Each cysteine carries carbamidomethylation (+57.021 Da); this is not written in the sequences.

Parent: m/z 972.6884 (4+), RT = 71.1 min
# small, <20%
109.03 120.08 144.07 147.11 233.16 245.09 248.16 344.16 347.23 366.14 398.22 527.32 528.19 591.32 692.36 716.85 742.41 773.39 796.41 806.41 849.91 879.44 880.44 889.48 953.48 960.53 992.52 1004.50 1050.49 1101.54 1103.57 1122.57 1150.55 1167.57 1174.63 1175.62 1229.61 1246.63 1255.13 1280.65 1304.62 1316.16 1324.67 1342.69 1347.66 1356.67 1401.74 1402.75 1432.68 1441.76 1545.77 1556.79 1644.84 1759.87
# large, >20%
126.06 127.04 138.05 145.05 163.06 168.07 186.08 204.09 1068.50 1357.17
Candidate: FIHGGANVTGFQLVDFNTPM[+15.9949]VTK, glycosylated (about 1378 Da of glycan, composition uncertain)
ID confidence: high
Explained peaks:
- F immonium, 120.08
- HexNAc fragment oxonium, 138.05
- HexNAc fragment oxonium, 144.07
- y1, 147.11
- HexNAc-2H2O oxonium, 168.07
- HexNAc-H2O oxonium, 186.08
- HexNAc oxonium, 204.09
- a2, 233.16
- internal PM[+15.9949], 245.09
- y2, 248.16
- internal PM[+15.9949]V, 344.16
- y3, 347.23
- HexHexNAc oxonium, 366.14
- b3, 398.22
- y5-CH4SO, 527.32
- Hex2HexNAc oxonium, 528.19
- y5, 591.32
- y6, 692.36
- y7-CH4SO, 742.41
- b8, 796.41
- y7, 806.41
- b9-H2O, 879.44
- b9-NH3, 880.44
- y8-CH4SO, 889.48
- y8, 953.48
- y9-CH4SO, 1004.50
- y9-H2O, 1050.49
- y9, 1068.50
- b11, 1101.54
- y10-CH4SO, 1103.57
- y10-NH3, 1150.55
- y10, 1167.57
- b12, 1229.61
- Y0++, 1255.13
- y11, 1280.65
- b13-H2O, 1324.67
- b13, 1342.69
- Y1++, 1356.67
- Y1++ isotope, 1357.17
- b14, 1441.76
- b15, 1556.79

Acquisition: Biological source: Sus scrofa domesticus. Sample details: material: cerebellar synaptosome AMPA receptor complexes; treatment: GluA4 nanobody (Nb74) pull-down. The proteins underwent trypsin digestion. MS2 spectra: HCD, acquired on Q Exactive Plus.